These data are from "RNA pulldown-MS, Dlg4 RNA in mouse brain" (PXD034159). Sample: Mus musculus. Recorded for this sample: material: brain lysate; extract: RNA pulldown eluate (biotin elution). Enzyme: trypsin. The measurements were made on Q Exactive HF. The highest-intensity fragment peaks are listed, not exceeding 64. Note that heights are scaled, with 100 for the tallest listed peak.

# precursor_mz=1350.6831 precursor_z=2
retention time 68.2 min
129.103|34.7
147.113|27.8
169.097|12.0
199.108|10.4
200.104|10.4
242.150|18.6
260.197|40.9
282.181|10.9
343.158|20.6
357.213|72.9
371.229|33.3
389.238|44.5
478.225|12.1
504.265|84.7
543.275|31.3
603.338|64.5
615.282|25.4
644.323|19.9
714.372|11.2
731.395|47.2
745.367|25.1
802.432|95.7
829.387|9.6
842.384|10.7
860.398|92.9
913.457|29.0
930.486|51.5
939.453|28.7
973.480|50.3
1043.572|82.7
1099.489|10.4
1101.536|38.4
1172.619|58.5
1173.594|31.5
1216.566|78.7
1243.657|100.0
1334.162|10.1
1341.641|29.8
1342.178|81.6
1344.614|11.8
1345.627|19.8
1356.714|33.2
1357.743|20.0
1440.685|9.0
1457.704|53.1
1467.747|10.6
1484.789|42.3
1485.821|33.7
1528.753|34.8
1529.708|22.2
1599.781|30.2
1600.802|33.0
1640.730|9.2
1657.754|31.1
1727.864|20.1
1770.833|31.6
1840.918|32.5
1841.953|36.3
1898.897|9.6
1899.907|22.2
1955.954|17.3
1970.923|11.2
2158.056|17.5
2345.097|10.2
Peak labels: 129.103 = y1-H2O+; 147.113 = y1+; 200.104 = internal-QA; 242.150 = internal-LQ; 260.197 = y2+; 343.158 = internal-QVD; 357.213 = b3+; 371.229 = y3-H2O+; 389.238 = y3+; 504.265 = y4+; 543.275 = b5+; 603.338 = y5+; 644.323 = b6+; 714.372 = y6-NH3+; 731.395 = y6+; 745.367 = b7+; 802.432 = y7+; 829.387 = b15++; 842.384 = b8-H2O+; 860.398 = b8+; 913.457 = y8-NH3+; 930.486 = y8+; 973.480 = b9+; 1043.572 = y9+; 1101.536 = b10+; 1172.619 = y10+; 1216.566 = b11+; 1243.657 = y11+; 1342.178 = prec-NH3++; 1344.614 = b12+; 1356.714 = y12+; 1440.685 = b13-NH3+; 1457.704 = b13+; 1467.747 = y13-NH3+; 1484.789 = y13+; 1528.753 = b14+; 1727.864 = y15+; 1898.897 = b17+; 1955.954 = y17+; 2158.056 = y19+
Potential peptides:
  KLDGETTDLQDQIAELQAQVDELK, probability 99%
Mods: none
Elemental formula: C114H190N30O45
Theoretical neutral mass: 2699.3501 Da
Precursor mass error: +0.6 ppm
Share of listed intensity explained: 76%
Backbone bonds with an ion: 20 of 23
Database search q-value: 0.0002
Protein match: Myosin-10 (Myh10, Q61879)
Position in protein: 1059-1082
Organism: Mus musculus
Measured neutral mass: 2699.352 Da